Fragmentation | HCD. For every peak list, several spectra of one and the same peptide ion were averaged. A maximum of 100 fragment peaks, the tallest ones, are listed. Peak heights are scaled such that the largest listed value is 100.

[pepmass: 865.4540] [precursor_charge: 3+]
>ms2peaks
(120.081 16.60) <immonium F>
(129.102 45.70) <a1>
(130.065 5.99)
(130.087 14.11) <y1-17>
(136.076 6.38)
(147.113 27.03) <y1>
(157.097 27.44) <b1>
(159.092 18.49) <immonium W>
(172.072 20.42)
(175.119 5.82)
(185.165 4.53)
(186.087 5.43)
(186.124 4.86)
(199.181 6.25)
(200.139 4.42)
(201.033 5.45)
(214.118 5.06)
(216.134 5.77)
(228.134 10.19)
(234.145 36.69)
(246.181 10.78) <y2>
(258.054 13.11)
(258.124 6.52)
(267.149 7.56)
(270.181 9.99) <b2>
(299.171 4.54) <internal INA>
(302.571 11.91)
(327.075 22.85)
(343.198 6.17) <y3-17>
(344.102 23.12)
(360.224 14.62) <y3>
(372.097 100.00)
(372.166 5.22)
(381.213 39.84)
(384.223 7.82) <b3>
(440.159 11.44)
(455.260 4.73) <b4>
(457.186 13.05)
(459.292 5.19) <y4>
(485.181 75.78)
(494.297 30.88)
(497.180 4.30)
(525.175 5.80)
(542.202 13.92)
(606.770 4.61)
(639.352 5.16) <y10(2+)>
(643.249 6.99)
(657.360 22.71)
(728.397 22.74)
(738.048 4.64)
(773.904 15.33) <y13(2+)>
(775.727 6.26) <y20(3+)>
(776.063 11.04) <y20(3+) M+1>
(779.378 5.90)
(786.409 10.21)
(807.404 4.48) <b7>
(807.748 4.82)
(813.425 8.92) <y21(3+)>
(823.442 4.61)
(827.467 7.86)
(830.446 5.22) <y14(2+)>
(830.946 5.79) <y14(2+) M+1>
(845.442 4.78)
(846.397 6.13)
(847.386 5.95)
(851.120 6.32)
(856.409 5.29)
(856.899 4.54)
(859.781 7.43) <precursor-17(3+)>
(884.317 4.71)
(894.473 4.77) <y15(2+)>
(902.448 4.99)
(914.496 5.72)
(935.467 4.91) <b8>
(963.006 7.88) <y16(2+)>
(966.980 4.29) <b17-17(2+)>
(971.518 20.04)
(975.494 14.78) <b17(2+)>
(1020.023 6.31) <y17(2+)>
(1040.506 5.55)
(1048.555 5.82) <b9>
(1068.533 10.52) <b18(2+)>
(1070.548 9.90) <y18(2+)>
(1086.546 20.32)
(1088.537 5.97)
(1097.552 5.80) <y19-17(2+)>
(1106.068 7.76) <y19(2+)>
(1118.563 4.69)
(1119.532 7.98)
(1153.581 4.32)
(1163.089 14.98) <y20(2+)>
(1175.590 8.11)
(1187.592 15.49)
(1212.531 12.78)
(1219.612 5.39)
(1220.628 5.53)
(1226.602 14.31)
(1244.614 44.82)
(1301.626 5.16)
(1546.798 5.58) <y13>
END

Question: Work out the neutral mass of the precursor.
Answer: 2593.340 Da, found by subtracting 1.00728 from the m/z and multiplying the difference by 3.

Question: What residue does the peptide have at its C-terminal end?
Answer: K, that is, lysine.

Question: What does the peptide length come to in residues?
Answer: Its length is 22 residues.

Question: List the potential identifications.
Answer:
- (+43.01)-IINATNHQLPGDRESLFWVNVK	99%